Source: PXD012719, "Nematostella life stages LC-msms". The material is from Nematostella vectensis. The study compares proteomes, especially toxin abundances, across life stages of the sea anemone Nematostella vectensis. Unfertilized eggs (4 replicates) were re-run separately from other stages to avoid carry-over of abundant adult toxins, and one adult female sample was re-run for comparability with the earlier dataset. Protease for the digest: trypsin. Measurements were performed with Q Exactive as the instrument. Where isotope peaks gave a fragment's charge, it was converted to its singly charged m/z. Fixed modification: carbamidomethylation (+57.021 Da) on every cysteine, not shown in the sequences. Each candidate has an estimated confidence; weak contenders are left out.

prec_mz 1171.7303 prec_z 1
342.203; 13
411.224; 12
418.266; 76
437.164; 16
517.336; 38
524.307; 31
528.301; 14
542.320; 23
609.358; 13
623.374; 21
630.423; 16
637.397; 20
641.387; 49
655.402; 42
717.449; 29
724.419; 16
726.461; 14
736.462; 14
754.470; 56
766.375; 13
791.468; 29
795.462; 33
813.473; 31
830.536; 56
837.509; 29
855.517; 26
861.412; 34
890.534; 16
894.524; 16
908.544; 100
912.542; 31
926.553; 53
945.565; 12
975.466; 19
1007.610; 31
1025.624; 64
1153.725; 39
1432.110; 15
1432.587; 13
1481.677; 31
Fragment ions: 418.266 -> y4, 517.336 -> y5 +V, 630.423 -> y6 +L, 717.449 -> y7 +S, 830.536 -> y8 +I, 945.565 -> y9 +D, 342.203 -> b3 +LLD, 542.320 -> b5 +IS, 655.402 -> b6 +L, 754.470 -> b7 +V, 855.517 -> b8 +T, 926.553 -> b9 +A, 1025.624 -> b10 +V, 524.307 -> b5-H2O, 637.397 -> b6-H2O, 736.462 -> b7-H2O, 837.509 -> b8-H2O, 908.544 -> b9-H2O, 1007.610 -> b10-H2O, 1153.725 -> precursor-H2O
Call: LLDISLVTAVK
Assignment confidence: secure, 99%
Modified residues: none; Elemental formula: C54H98N12O16; Explained intensity: 64%; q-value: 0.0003; Organism: Nematostella vectensis; Observed mass: 1170.723 Da; Residues the ladder does not order: none